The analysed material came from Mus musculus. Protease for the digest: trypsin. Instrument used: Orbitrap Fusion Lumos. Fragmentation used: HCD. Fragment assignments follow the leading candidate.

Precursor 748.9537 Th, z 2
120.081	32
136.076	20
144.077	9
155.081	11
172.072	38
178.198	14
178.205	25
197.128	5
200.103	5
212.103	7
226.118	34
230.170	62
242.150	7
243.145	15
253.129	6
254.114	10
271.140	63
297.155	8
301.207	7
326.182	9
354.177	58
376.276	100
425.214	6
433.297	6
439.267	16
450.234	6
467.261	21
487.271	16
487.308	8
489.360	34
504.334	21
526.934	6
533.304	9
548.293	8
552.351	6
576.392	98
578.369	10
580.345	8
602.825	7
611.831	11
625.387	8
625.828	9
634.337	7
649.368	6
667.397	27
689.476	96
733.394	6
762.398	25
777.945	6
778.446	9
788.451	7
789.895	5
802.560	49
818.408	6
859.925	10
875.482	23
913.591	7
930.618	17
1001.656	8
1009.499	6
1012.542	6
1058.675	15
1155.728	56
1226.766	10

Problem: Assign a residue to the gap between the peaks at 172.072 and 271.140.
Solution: Subtraction gives 99.068, which matches the residue mass of valine (V) (99.068).

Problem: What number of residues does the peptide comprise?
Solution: 13 residues.

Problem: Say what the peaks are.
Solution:
y1+	376.276
y2+	489.360
y3+	576.392
y4+	689.476
y5+	802.560
y6+	930.618
y7+	1001.656
y8+	1058.675
y9+	1155.728
y9++	578.369
y10+	1226.766
b2+	172.072
b3+	271.140
y6-NH3+	913.591
b3-H2O+	253.129
b3-NH3+	254.114
a2+	144.077
a3+	243.145
PG internal	155.081
AQ internal	200.103
APG internal	226.118
QI internal	242.150
APGA internal	297.155
PGAQ internal	354.177
PGAQI internal	467.261
PGAQIL internal	580.345
cleaved tag	230.170

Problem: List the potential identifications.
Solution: NGVAPGAQILSIK[+229.1629]
Match confidence: 0.99